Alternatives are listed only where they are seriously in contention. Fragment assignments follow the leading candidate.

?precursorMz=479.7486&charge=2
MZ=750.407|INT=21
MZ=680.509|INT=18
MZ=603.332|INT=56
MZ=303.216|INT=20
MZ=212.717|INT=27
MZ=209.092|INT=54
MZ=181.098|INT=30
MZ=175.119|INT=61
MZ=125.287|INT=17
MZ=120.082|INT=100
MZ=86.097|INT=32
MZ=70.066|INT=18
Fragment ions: immonium F (120.08) | y1 (175.12) | y5 (603.33) | b2 (209.09) | a2 (181.10) | y6 (750.41) | y2 (303.22) | immonium P (70.07)
Peptide call: [Gln->pyro-Glu]-QPFGGWKR [0.99]
PTMs: cyclisation to pyroglutamate on the N-terminus; Share of listed intensity explained: 79%; Cleavages seen: 4 of 7; Neutral mass: 957.483 Da; Stretches of unproven order: Q1-P2, G4-W6

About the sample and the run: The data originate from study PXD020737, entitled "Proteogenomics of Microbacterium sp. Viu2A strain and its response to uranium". This one is from Microbacterium sp. Sample conditions: strain: Viu2A. The proteins underwent trypsin digestion. The instrument was Q Exactive HF.